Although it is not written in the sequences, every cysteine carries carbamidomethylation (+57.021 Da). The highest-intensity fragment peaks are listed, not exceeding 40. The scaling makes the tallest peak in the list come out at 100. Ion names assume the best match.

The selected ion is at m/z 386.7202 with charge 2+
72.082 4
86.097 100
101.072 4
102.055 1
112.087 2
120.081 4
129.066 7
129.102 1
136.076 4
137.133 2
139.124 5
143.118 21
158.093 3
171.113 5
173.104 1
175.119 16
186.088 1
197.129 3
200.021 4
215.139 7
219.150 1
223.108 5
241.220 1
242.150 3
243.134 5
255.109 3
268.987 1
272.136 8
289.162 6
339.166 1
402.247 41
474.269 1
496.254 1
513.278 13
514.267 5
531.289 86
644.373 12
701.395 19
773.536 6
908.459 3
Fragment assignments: {"immonium L/I": 86.10, "a2": 101.07, "immonium E": 102.06, "immonium R-NH3": 112.09, "b2": 129.07, "int GI-CO": 143.12, "y1-NH3": 158.09, "int GI": 171.11, "y1": 175.12, "int IE-CO": 215.14, "b3": 242.15, "int IE": 243.13, "y2-NH3": 272.14, "y2": 289.16, "y3": 402.25, "y4-H2O": 513.28, "y4-NH3": 514.27, "y4": 531.29, "y5": 644.37, "y6": 701.40}
Match: AGIELNR
Match confidence: 99%
Alternatives: nothing close
Modified residues: none | Formula: C32H57N11O11 | Calculated monoisotopic mass: 771.4239 Da | Precursor error: +2.5 ppm | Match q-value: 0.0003 | Protein match: Large ribosomal subunit protein bL20 (rplT, A0A0B7H092) | Order not fixed by the main ion series: none

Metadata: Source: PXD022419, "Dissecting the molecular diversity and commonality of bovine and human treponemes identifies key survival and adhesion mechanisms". Recorded for this sample: organism: Treponema phagedenis; material: cell pellet. The protease here was trypsin. Acquired on Q Exactive.